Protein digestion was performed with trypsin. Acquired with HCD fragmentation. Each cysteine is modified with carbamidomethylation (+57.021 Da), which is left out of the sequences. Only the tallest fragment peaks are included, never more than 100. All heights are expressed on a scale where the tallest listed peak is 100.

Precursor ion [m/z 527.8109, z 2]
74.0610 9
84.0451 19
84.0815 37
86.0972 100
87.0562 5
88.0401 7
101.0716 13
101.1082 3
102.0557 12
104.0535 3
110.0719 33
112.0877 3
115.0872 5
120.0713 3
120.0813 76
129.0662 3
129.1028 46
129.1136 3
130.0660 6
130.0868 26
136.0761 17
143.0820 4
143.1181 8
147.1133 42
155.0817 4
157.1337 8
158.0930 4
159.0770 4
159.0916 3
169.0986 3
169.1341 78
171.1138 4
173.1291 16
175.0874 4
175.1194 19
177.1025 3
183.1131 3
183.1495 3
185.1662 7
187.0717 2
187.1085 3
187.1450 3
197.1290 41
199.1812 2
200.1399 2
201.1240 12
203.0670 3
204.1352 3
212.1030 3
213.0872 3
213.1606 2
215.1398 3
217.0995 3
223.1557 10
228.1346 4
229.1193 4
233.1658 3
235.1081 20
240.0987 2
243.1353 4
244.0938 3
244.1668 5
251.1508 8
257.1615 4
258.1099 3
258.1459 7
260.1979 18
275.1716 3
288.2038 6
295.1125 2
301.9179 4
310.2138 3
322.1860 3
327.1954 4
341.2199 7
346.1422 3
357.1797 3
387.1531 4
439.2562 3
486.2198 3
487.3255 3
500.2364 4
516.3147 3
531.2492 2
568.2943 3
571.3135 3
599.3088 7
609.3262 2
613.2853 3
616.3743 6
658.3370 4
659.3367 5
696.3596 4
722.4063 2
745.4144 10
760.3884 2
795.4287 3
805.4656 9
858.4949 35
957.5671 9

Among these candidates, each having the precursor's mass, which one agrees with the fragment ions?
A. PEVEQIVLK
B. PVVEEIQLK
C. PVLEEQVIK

The peptide is PVLEEQVIK (C). Series b and y, matched ions: 5 for A, 6 for B and 14 for C.

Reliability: firm, 99%
Ions assigned: 86.0972 = L/I immonium, 169.1341 = a2, 129.1028 = y1-H2O, 147.1133 = y1, 197.1290 = b2, 84.0815 = K-NH3 immonium, 858.4949 = y7, 130.0868 = y1-NH3, 84.0451 = E-H2O immonium, 260.1979 = y2, 101.0716 = Q immonium, 102.0557 = E immonium, 745.4144 = y6, 957.5671 = y8, 341.2199 = int QVI, 616.3743 = y5, 244.1668 = y4^2+, 387.1531 = int EEQ, 696.3596 = b6, 500.2364 = int LEEQ, 357.1797 = int EQV, 310.2138 = b3, 568.2943 = b5, 439.2562 = b4, 486.2198 = int EEQV, 101.1082 = K immonium, 795.4287 = b7, 487.3255 = y4